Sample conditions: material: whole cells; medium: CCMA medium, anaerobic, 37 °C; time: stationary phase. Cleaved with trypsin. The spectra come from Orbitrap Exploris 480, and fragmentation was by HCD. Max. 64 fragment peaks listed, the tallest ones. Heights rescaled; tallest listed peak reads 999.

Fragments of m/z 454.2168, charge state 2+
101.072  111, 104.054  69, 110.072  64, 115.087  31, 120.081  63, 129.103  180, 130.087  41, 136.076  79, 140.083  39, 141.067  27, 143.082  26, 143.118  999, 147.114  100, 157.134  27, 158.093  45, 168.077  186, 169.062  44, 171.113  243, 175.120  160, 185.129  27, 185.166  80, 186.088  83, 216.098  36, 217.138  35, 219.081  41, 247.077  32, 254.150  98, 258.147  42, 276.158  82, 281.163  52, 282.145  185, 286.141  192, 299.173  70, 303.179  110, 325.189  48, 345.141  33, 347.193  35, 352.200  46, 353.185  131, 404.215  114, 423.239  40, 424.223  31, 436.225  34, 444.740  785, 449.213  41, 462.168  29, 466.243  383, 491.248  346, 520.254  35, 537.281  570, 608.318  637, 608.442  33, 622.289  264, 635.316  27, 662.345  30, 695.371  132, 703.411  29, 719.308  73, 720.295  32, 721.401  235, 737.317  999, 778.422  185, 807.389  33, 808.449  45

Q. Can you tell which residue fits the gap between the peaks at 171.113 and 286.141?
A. The observed gap, 115.028, agrees with the residue mass of aspartate (D), 115.027.

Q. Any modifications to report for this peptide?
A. No, none to report.

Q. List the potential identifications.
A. GLDMSGAEK
Match probability: 0.99

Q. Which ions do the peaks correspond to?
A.
- 147.114: y1 +K
- 276.158: y2 +E
- 347.193: y3 +A
- 404.215: y4 +G
- 491.248: y5 +S
- 622.289: y6 +M
- 737.317: y7 +D
- 171.113: b2 +GL
- 286.141: b3 +D
- 129.103: y1-H2O
- 130.087: y1-NH3
- 719.308: y7-H2O
- 720.295: y7-NH3
- 143.118: a2
- 258.147: a3
- 216.098: internal SGA
- 345.141: internal SGAE
- 104.054: M immonium

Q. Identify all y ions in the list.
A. y1, y2, y3, y4, y5, y6 and y7.

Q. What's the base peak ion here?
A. The signal at m/z 737.317 is annotated y7: the last 7 residues (DMSGAEK), charge 1+.

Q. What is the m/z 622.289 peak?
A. That peak, m/z 622.289, is y6: the last 6 residues (MSGAEK), charge 1+.